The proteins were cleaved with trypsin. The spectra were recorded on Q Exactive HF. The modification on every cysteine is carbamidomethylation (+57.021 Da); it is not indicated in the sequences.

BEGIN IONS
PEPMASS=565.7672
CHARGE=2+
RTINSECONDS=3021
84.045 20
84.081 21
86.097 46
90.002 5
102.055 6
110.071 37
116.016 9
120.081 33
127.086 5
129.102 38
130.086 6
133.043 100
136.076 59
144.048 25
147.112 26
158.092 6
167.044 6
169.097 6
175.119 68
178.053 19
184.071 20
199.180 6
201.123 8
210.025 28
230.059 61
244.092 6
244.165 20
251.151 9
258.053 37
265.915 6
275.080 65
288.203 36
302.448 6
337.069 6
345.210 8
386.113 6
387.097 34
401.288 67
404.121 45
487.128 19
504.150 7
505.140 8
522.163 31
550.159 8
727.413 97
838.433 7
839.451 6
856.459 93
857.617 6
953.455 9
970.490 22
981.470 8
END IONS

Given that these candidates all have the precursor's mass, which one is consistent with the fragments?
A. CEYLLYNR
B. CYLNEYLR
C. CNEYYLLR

It is C, CNEYYLLR. The number of matched b and y ions is 2 for A, 3 for B and 8 for C.

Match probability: 0.99
Peak identities: {"y1": 175.119, "y2": 288.203, "y3": 401.288, "y5": 727.413, "y6": 856.459, "y7": 970.490, "b2": 275.080, "b3": 404.121, "y1-NH3": 158.092, "b2-NH3": 258.053, "b3-H2O": 386.113, "b3-NH3": 387.097, "b4-NH3": 550.159, "a1": 133.043, "internal NE": 244.092, "imm E-H2O": 84.045, "imm L/I": 86.097, "imm E": 102.055, "imm Y": 136.076}